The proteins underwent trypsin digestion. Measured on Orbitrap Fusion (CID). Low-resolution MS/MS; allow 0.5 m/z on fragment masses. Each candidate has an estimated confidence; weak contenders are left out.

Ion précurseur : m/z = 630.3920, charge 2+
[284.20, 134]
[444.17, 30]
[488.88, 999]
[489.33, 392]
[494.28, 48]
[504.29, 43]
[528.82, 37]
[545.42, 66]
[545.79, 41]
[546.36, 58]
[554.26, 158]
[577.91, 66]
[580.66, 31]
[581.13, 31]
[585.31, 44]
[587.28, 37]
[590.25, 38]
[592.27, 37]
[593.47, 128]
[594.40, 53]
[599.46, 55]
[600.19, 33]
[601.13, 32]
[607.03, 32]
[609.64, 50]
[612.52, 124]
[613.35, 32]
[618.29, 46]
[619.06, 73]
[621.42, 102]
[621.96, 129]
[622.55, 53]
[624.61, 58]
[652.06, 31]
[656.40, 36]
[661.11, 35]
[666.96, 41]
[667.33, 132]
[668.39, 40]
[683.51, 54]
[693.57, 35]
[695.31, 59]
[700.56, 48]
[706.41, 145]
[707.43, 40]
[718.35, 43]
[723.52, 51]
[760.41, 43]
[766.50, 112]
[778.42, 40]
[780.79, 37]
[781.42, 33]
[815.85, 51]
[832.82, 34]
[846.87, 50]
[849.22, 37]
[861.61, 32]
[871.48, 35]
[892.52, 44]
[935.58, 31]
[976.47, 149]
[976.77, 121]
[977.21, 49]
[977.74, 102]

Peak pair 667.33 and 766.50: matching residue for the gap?
The spacing comes out at 99.17. That corresponds to valine (V), residue mass 99.07.

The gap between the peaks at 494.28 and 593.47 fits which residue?
The spacing of 99.19 matches valine (V), whose residue mass is 99.07.

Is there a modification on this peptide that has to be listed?
No modification to report.

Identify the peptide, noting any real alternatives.
AVIPLVLPAGGPR
Confidence in the match: confident, 99%

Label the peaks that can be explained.
284.20: b_3, 488.88: y_10++, 494.28: b_5, 554.26: y_6, 593.47: b_6, 594.40: b_6 M+1, 621.42: prec-H2O++, 667.33: y_7, 668.39: y_7 M+1, 706.41: b_7, 707.43: b_7 M+1, 766.50: y_8, 976.47: y_10

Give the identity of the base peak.
The ion observed at m/z 488.88 is y_10++. It represents the last 10 residues (PLVLPAGGPR), charge 2+.